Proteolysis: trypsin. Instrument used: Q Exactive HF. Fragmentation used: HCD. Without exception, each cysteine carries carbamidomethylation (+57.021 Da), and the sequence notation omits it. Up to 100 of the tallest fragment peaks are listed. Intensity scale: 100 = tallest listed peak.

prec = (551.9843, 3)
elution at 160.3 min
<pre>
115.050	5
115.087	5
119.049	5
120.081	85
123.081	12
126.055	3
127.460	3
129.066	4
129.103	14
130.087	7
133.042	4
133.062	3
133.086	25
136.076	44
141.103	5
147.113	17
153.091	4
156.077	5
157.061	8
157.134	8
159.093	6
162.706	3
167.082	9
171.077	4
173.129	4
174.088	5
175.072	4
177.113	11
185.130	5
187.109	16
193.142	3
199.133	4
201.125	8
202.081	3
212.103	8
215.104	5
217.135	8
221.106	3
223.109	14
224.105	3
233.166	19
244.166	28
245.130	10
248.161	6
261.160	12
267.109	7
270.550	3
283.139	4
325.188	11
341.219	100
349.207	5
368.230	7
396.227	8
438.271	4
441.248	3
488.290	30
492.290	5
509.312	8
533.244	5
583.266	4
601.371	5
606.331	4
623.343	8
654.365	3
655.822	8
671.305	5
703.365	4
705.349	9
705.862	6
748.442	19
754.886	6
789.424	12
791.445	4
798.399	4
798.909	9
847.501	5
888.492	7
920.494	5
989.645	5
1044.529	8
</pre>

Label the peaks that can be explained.
internal GG 115.050; Imm-F 120.081; y1-H2O 129.103; y1-NH3 130.087; a2 141.103; y1 147.113; internal SV 187.109; internal PN 212.103; internal FP-CO 217.135; internal FI-CO 233.166; y2 244.166; internal FP 245.130; internal FI 261.160; b3 283.139; internal PNL 325.188; y3 341.219; a4 368.230; b4 396.227; internal PNLL 438.271; y4 488.290; b5-NH3 492.290; b5 509.312; y5 601.371; b7-NH3 606.331; b7 623.343; b8-NH3 703.365; y6 748.442; b9-H2O 789.424; y7 847.501; b10-H2O 888.492

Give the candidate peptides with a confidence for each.
APNLLGGPSVFIFPPK 99%

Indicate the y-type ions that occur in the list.
y1, y2, y3, y4, y5, y6 and y7.

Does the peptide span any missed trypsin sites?
No.